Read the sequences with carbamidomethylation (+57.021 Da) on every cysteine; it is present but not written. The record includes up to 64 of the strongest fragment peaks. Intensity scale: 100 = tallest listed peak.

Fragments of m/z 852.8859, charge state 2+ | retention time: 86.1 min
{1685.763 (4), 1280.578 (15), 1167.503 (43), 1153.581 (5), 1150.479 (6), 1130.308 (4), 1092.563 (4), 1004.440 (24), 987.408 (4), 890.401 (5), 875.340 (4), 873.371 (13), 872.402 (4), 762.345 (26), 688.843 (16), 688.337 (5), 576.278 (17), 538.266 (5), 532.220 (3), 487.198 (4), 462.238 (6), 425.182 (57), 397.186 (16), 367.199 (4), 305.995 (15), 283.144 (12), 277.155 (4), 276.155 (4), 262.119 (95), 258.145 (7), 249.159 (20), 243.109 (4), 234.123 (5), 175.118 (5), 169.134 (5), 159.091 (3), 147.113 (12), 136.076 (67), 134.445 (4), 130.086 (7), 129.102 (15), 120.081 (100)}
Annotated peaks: immonium F (120.081); y(1)-H2O (129.102); y(1)-NH3 (130.086); immonium Y (136.076); y(1) (147.113); immonium W (159.091); a(2) (234.123); internal NQ (243.109); internal YI-CO (249.159); y(2)-H2O (258.145); b(2) (262.119); y(2) (276.155); internal YI (277.155); a(3) (397.186); b(3) (425.182); y(3) (462.238); b(4) (538.266); y(4) (576.278); y(6) (762.345); y(7)-NH3 (873.371); y(7) (890.401); y(8)-NH3 (987.408); y(8) (1004.440); y(9)-NH3 (1150.479); y(9) (1167.503)
First choice: [Carbamyl]-AFYIYNQGENWEK
How sure: 90%
Lower-ranked matches: none
Modifications: carbamylation on the N-terminus
Chemical formula: C79H105N19O24
Error: -0.4 ppm
Share of listed intensity explained: 83%
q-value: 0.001
Neutral mass: 1703.757 Da

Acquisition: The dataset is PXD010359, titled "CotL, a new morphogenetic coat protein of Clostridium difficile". Sample species: Clostridioides difficile 630. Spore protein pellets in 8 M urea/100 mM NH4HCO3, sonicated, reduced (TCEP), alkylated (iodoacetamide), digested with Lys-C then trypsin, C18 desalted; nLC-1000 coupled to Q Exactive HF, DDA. Recorded for this sample: strain: 630; material: spores; extract: total spore proteins, urea 8 M. Proteins were digested with trypsin. Instrument: Q Exactive HF (fragmentation by HCD).